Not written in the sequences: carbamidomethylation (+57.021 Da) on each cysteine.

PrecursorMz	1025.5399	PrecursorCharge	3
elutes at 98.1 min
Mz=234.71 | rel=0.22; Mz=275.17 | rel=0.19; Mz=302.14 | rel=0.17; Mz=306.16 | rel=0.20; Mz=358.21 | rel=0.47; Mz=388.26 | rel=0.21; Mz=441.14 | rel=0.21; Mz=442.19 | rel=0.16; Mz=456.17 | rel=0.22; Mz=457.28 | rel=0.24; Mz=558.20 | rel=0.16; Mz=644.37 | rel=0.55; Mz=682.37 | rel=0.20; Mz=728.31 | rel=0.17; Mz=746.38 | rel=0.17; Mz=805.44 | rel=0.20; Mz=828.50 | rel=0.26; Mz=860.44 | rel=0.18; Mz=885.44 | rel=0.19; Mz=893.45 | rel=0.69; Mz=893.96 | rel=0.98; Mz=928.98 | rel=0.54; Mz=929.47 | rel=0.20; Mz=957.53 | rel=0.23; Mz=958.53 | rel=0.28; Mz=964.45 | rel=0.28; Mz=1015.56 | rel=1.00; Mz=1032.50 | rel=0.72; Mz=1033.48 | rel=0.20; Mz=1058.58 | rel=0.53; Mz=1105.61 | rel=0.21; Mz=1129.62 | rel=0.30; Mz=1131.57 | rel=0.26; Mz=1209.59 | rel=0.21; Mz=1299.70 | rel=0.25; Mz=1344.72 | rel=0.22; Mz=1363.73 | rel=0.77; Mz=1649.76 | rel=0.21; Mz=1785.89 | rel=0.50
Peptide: TAELSPFIVFIAPTDQGTQTEALQQLQK, good, 90%
PTMs: none | Monoisotopic mass: 3073.5972 Da | Precursor mass error: +0.2 ppm | Intensity explained: 51% | Bonds covered: 13 of 27 | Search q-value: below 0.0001 | Residues the ladder does not order: T1-E3, L4-F7, I8-V9, P13-Q16, G17-Q19, A22-L23, Q27-K28
Peak assignments: y2+ (275.17) | b3+ (302.14) | internal PFI (358.21) | y3+ (388.26) | internal PTDQ (442.19) | internal PFIV (457.28) | y5+ (644.37) | b7+ (746.38) | y7+ (828.50) | y16++ (893.45) | y16++ 13C (893.96) | y17++ (928.98) | y8+ (957.53) | b9+ (958.53) | y9+ (1058.58) | b10+ (1105.61) | y12+ (1344.72) | y16+ (1785.89)

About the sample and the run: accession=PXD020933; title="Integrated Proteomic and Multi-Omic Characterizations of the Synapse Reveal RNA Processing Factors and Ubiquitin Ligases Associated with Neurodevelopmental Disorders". Species listed for the study: Homo sapiens and Mus musculus. PSD fractionation (sucrose/Triton/deoxycholate) or antibody immunoprecipitation from cortex lysate; SDS-PAGE, gel slices trypsin-digested, peptides extracted, stage-tip desalting; nanoLC (EASY-nLC1200) on Q Exactive Plus Orbitrap. Protease used: trypsin. Fragment ions were generated by HCD.